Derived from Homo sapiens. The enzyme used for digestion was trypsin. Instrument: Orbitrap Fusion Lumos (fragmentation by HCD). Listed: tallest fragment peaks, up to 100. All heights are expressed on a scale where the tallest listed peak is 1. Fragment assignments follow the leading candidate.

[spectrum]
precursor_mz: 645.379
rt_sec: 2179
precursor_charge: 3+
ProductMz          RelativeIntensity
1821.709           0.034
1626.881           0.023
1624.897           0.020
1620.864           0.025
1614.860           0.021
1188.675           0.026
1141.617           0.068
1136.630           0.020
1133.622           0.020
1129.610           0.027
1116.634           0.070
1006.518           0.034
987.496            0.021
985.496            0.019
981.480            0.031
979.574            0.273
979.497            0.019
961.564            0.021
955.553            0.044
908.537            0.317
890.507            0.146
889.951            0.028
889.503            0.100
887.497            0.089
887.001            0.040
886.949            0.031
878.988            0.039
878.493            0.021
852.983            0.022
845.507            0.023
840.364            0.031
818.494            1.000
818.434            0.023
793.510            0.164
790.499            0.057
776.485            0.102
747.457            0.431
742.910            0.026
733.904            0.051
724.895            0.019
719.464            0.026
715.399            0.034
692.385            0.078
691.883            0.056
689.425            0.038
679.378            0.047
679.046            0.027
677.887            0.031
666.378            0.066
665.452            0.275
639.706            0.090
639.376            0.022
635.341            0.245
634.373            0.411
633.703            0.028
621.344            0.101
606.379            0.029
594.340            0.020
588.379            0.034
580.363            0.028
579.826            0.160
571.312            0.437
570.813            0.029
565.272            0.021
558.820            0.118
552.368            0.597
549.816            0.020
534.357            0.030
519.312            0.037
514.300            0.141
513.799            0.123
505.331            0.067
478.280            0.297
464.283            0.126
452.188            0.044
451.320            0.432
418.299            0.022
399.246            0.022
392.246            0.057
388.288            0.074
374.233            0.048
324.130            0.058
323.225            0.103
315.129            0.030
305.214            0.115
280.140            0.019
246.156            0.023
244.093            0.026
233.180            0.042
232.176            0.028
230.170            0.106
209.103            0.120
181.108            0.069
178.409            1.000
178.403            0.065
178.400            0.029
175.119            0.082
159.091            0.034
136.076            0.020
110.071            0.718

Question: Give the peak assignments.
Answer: 451.32 is y1 +K[TMTpro]; 552.37 is y2 +T; 665.45 is y3 +L; 793.51 is y4 +Q; 908.54 is y5 +D; 979.57 is y6 +A; 1116.63 is y7 +H; 558.82 is y7++; 594.34 is y8++ +A; 715.40 is y10++ +EL; 392.25 is b1 +[TMTpro]-S; 505.33 is b2 +L; 634.37 is b3 +E; 747.46 is b4 +L; 818.49 is b5 +A; 955.55 is b6 +H; 478.28 is b6++; 513.80 is b7++ +A; 1141.62 is b8 +D; 571.31 is b8++; 635.34 is b9++ +Q; 691.88 is b10++ +L; 534.36 is y2-H2O; 776.49 is y4-NH3; 961.56 is y6-H2O; 549.82 is y7-H2O++; 606.38 is a3; 719.46 is a4; 790.50 is a5; 639.38 is precursor-H2O+++; 639.71 is precursor-NH3+++; 181.11 is internal AH-CO; 209.10 is internal AH; 244.09 is internal DQ; 280.14 is internal AHA; 315.13 is internal ADQ; 324.13 is internal HAD; 452.19 is internal HADQ; 110.07 is imm. H; 305.21 is whole tag; 514.30 is b7++ isotope; 692.39 is b10++ isotope

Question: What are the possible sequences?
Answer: [TMTpro]-SLELAHADQLTK[TMTpro] (confidence 99%)

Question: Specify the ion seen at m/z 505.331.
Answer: That's b2 at m/z 505.331, in other words the first 2 residues (SL), charge 1+.